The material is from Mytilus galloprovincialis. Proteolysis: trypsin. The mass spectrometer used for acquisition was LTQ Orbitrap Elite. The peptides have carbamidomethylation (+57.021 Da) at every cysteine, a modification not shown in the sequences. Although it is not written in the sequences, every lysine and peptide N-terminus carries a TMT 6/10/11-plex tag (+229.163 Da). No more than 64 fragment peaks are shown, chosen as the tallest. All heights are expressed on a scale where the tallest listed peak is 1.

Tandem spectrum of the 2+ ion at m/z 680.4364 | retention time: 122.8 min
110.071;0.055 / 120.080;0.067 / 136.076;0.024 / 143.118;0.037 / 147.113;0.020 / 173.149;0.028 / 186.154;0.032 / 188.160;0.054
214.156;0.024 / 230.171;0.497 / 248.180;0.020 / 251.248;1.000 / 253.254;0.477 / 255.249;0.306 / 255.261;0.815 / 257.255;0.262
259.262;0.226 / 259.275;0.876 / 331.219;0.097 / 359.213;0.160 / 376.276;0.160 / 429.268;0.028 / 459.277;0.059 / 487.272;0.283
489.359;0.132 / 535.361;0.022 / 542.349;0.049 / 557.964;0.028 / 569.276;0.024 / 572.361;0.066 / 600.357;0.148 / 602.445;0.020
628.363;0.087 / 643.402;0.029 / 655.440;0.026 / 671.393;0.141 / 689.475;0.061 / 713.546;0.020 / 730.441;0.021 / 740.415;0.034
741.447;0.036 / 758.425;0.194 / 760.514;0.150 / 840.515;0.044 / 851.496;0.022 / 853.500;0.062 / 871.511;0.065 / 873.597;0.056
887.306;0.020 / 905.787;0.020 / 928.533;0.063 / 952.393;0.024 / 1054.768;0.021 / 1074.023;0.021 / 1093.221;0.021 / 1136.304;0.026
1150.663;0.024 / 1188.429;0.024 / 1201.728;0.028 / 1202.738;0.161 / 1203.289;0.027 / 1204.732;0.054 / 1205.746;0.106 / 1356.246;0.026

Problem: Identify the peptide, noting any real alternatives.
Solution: EQIASLLK
Confidence: 98%

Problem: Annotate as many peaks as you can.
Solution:
ion	m/z
whole tag	230.17
a1	331.22
b1	359.21
y1	376.28
a2	459.28
b2	487.27
y2	489.36
a3	572.36
b3	600.36
y3	602.45
a4	643.40
b4	671.39
y4	689.48
b5-18	740.42
b5	758.43
y5	760.51
b6-18	853.50
b6	871.51
y6	873.60

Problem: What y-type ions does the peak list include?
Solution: y1, y2, y3, y4, y5 and y6.

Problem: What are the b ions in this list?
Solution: b1, b2, b3, b4, b5 and b6.